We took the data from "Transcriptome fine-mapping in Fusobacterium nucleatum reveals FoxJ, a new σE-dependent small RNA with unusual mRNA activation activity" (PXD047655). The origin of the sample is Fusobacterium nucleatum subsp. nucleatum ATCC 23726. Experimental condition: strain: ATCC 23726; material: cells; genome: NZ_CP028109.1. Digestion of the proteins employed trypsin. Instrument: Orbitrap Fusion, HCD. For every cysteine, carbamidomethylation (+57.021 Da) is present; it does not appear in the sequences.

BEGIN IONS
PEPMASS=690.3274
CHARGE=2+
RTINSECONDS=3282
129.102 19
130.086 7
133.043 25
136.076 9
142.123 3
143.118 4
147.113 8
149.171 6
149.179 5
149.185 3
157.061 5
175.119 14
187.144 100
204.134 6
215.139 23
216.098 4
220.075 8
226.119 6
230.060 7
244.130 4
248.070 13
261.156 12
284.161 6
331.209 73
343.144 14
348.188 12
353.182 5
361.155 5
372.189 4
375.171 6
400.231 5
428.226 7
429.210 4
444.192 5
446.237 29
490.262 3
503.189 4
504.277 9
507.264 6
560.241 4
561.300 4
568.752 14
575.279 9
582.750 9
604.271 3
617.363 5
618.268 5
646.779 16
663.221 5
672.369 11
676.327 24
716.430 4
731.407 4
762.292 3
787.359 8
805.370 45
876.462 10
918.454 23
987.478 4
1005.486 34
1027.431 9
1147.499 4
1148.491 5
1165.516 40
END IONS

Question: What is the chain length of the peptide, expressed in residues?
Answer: 12 residues in total.

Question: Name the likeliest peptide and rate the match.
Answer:
- TICSIETEN[+0.9840]GVR - 99%

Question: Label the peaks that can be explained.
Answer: a2 at 187.144, y3 at 331.209, b7 at 805.370, y10 at 1165.516, y9 at 1005.486, y4 at 446.237, imm. C(cam) at 133.043, y6 at 676.327, y8 at 918.454, b2 at 215.139, int. ICS-H2O at 343.144, y1 at 175.119, int. CS at 248.070, b7-H2O at 787.359, int. CS-CO at 220.075, int. CS-H2O at 230.060, y4-H2O at 428.226, b3 at 375.171, y10-NH3 at 1148.491, b4-H2O at 444.192, int. ICS at 361.155, y10-H2O at 1147.499, y4-NH3 at 429.210, y9-H2O at 987.478

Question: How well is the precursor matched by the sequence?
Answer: Against the calculated m/z of 690.3272, the error is +0.3 ppm.

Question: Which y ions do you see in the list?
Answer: y1, y3, y4, y6, y8, y9 and y10.

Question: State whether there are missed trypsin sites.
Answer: None.

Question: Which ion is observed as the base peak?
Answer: The ion at m/z 187.144 is a2, corresponding to the first 2 residues (TI), charge 1+, minus CO.